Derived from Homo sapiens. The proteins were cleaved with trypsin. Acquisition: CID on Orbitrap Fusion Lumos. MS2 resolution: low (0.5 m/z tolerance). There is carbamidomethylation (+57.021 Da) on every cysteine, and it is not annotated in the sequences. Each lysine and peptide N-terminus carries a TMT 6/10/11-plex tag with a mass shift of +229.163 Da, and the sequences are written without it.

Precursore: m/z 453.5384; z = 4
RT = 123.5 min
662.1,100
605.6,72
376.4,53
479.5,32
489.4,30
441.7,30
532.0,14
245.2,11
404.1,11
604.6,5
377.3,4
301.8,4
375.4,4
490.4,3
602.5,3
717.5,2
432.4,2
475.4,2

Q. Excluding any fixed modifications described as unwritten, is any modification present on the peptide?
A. No reportable modification.

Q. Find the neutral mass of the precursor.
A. Applying (m/z − 1.00728) × 4 yields 1810.124 Da.

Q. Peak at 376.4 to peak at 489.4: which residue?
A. The peaks are 113.0 apart, matching leucine or isoleucine (L/I) with residue mass 113.1.

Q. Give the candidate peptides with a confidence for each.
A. HSRPEIIFLLK - 99%

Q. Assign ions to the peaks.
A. 376.4 -> y1, 489.4 -> y2, 245.2 -> y2 2+, 602.5 -> y3, 301.8 -> y3 2+, 375.4 -> y4 2+, 532.0 -> b7 2+, 605.6 -> b8 2+, 404.1 -> b8 3+, 662.1 -> b9 2+, 441.7 -> b9 3+, 479.5 -> b10 3+, 377.3 -> y1 isotope, 490.4 -> y2 isotope

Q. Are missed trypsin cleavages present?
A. No, none.

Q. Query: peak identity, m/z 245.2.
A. It is y2 2+ at m/z 245.2: the last 2 residues (LK), charge 2+.